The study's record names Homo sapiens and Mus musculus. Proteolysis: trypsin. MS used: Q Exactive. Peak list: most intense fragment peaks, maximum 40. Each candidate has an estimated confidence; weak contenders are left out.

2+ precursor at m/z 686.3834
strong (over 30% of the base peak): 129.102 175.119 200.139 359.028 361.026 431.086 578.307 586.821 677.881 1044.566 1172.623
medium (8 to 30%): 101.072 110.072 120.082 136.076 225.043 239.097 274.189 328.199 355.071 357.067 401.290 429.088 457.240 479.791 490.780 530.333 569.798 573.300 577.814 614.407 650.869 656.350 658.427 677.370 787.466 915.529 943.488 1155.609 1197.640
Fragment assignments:
y1 175.12
y3 401.29
y4 530.33
y5 658.43
y6 787.47
y7 915.53
y8 1044.57
y9 1172.62
y9^2 586.82
y10^2 650.87
b2 200.14
b3 328.20
b4 457.24
b10 1197.64
y9-NH3 1155.61
y9-H2O^2 577.81
y9-NH3^2 578.31
precursor-H2O^2 677.37
precursor-NH3^2 677.88
imm(Q) 101.07
Peptide matches:
* AKQEQEKELLR, probability 99%
Calculated monoisotopic mass: 1370.7518 Da; Error: +0.3 ppm; Share of listed intensity explained: 53%; Cleavages seen: 9 of 10; Observed mass: 1370.752 Da; Order not shown by the fragments: none